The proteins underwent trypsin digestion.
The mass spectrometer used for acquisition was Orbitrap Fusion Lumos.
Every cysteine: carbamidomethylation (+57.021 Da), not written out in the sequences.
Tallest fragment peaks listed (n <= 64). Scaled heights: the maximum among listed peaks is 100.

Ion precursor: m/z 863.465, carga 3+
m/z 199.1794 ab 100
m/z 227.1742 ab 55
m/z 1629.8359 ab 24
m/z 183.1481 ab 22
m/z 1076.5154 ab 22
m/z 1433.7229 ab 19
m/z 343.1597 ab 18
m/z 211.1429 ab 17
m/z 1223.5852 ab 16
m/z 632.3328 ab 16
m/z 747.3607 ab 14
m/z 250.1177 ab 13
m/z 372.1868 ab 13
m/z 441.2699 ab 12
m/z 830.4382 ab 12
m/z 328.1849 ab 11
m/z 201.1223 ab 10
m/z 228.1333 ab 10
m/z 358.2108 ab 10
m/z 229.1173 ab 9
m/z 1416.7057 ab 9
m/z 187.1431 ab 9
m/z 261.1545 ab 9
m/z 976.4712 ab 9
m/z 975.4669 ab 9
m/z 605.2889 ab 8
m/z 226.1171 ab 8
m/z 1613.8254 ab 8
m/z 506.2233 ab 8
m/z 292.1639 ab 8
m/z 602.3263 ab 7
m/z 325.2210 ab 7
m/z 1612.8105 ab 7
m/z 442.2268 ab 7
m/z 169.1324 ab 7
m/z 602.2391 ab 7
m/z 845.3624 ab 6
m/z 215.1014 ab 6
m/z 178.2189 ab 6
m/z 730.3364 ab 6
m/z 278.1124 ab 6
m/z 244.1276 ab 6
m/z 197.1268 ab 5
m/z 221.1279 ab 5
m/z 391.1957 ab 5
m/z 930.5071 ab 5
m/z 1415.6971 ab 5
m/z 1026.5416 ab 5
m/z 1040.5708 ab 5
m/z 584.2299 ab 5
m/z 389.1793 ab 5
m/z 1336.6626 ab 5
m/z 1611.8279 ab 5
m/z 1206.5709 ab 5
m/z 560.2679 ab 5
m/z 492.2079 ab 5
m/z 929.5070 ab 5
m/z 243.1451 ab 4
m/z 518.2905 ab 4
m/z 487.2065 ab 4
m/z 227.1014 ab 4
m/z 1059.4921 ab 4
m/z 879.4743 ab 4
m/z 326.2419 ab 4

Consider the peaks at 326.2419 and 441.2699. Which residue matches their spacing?
Here the gap is 115.0280, a match for aspartate (D) with its residue mass of 115.0269.

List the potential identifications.
LIVDINYKPVPIFTIDDNKENK [confident]

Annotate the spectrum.
a2 = 199.18 | b2 = 227.17 | y14 = 1629.84 | internal-PI-CO = 183.15 | y9 = 1076.52 | y12 = 1433.72 | internal-DIN = 343.16 | internal-PI = 211.14 | y10 = 1223.59 | y5 = 632.33 | y6 = 747.36 | internal-NY-CO = 250.12 | y3-H2O = 372.19 | b4 = 441.27 | internal-IVD = 328.18 | internal-DI-CO = 201.12 | internal-IN = 228.13 | internal-PIF = 358.21 | internal-DI = 229.12 | y12-NH3 = 1416.71 | y2 = 261.15 | y8 iso1 = 976.47 | y8 = 975.47 | y14-NH3 iso1 = 1613.83 | internal-DINY = 506.22 | internal-YK = 292.16 | internal-KPV = 325.22 | y14-NH3 = 1612.81 | internal-VDIN = 442.23 | internal-PV-CO = 169.13 | y7-NH3 = 845.36 | internal-VD = 215.10 | y6-NH3 = 730.34 | internal-NY = 278.11 | y2-NH3 = 244.13 | internal-PV = 197.13 | internal-INY = 391.20 | y12-H2O = 1415.70 | y11 = 1336.66 | y14-H2O = 1611.83 | y2-H2O = 243.15 | y4 = 518.29 | y9-NH3 = 1059.49 | y15²⁺ = 879.47 | b3 = 326.24